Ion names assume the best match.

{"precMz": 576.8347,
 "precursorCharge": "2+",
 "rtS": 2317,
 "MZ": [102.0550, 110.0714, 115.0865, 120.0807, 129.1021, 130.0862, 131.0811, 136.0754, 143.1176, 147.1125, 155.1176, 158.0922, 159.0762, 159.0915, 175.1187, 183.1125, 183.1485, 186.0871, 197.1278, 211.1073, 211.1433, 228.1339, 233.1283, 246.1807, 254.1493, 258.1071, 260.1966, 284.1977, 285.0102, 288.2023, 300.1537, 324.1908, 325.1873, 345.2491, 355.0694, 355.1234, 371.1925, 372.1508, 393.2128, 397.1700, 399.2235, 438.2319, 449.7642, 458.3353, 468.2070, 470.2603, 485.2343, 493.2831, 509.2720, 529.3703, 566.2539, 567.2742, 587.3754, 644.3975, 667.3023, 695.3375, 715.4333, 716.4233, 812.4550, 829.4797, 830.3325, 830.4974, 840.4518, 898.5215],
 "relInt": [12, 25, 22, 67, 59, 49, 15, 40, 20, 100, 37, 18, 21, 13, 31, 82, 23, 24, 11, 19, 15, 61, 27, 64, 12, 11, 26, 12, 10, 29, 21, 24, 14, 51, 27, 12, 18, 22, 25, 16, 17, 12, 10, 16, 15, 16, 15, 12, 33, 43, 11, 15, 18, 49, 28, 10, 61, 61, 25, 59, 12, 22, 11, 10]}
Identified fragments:
- y1, 147.1125
- a2, 183.1125
- y2, 246.1807
- y7, 715.4333
- y8, 829.4797
- y1-H2O, 129.1021
- y3, 345.2491
- y6, 644.3975
- y1-NH3, 130.0862
- y5, 529.3703
- b5, 509.2720
- y8-NH3, 812.4550
- b3, 324.1908
- NADA internal, 372.1508
- DAI internal, 300.1537
- b2, 211.1073
- ADAI internal, 371.1925
- DAIV internal, 399.2235
- y4, 458.3353
- AIV internal, 284.1977
- b4, 438.2319
- ADA internal, 258.1071
- b7, 695.3375
Peptide matches:
1) [-17.0265]-QVLNADAIVVK [99%]
Molecular formula: C52H89N13O16 | Error: -0.2 ppm | Bond coverage: 9 of 10 | Protein match: Staphylococcal nuclease domain-containing protein 1 (SND1, Q7KZF4) | Protein's organism: Homo sapiens | Residues whose order the peaks leave open: Q1-V2

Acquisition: The sample analysed here came from Homo sapiens. Fragmentation | HCD.